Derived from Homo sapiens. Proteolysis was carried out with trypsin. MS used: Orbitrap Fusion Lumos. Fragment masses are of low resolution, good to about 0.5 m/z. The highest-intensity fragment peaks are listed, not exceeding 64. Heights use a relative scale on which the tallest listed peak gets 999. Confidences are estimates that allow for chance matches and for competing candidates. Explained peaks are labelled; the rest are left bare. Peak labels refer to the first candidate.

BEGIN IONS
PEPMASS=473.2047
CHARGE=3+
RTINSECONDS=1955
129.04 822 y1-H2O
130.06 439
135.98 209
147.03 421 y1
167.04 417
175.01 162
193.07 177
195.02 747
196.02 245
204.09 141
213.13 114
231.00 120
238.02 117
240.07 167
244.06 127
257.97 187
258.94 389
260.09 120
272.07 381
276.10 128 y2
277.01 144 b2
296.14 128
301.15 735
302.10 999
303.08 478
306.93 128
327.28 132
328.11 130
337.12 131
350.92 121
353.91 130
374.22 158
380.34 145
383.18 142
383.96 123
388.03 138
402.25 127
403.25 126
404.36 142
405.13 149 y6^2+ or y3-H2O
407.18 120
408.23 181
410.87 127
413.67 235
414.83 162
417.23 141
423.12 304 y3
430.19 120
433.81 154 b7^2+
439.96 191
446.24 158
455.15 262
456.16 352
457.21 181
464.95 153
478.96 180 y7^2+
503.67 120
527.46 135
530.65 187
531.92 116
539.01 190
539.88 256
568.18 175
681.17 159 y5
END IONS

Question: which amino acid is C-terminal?
Lysine (K).

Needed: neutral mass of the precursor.
1416.592 Da [(m/z − 1.00728) × 3].

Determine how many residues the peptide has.
11 residues in total.

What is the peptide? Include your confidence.
1. EM(+15.99)ANM(+15.99)KEEFEK | 99%

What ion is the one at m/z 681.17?
The peak at m/z 681.17 belongs to y5, i.e. the last 5 residues (EEFEK), charge 1+.

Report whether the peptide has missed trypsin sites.
n = 1; after K6.

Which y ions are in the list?
y1, y2, y3, y5 and y7.

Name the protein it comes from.
Myosin-4 (MYH4, Q9Y623), residues 852 to 862 (not unique: other genes encoding it, 1).